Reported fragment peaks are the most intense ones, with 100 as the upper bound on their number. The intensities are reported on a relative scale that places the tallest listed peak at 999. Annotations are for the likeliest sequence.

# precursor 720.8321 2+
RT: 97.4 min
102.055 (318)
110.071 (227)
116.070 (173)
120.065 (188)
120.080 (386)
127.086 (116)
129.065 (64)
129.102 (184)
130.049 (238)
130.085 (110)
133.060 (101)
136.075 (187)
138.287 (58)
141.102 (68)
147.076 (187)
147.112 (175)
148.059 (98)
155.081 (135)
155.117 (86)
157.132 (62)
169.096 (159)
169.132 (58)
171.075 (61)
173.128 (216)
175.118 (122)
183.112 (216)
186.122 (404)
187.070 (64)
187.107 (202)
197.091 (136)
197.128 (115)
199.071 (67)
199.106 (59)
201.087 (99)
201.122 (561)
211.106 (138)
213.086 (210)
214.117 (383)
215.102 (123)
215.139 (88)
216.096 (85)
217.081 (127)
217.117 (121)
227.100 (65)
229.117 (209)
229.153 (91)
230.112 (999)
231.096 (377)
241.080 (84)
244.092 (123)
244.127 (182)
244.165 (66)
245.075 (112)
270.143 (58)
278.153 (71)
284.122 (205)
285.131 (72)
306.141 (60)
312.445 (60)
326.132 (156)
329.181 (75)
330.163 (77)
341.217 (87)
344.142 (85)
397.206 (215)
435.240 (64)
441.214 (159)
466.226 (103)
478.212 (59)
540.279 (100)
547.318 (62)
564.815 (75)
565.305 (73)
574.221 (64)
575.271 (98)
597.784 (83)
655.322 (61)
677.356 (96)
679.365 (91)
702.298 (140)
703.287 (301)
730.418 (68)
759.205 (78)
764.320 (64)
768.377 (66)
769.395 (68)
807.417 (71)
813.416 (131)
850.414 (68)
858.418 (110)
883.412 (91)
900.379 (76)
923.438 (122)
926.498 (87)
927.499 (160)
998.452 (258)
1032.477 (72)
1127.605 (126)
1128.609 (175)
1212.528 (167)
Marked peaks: 147.112 = y1 +K; 278.153 = y2 +M; 441.214 = y3 +Y; 540.279 = y4 +V; 655.322 = y5 +D; 768.377 = y6 +L; 883.412 = y7 +D; 998.452 = y8 +D; 1212.528 = y10 +DV; 229.117 = b2 +EV; 344.142 = b3 +D; 129.102 = y1-H2O; 130.085 = y1-NH3; 211.106 = b2-H2O; 326.132 = b3-H2O; 102.055 = a1; 201.122 = a2; 136.075 = immonium Y
Proposed sequence: EVDVDDLDVYMK [confident, 99%]
Bond coverage: 10 of 11
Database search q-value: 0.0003
Protein match: Acyl-ACP--UDP-N-acetylglucosamine O-acyltransferase (GXM18_05680, A0ABX6J4M8)
Protein's organism: Blautia producta
Measured neutral mass: 1439.650 Da
Order taken from the database: E1-V2

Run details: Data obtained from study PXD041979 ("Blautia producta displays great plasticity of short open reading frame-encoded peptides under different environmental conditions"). Taxonomy: Blautia producta ATCC 27340 = DSM 2950. Conditions of this sample: strain: DSM 2950; genome: CP039126; material: cells; time: exponential phase; medium: YCFA; extract: low-molecular-weight fraction, basic depletion (ACN/TEAB). Peptides were generated by digestion with trypsin. Precursor fragmentation: HCD.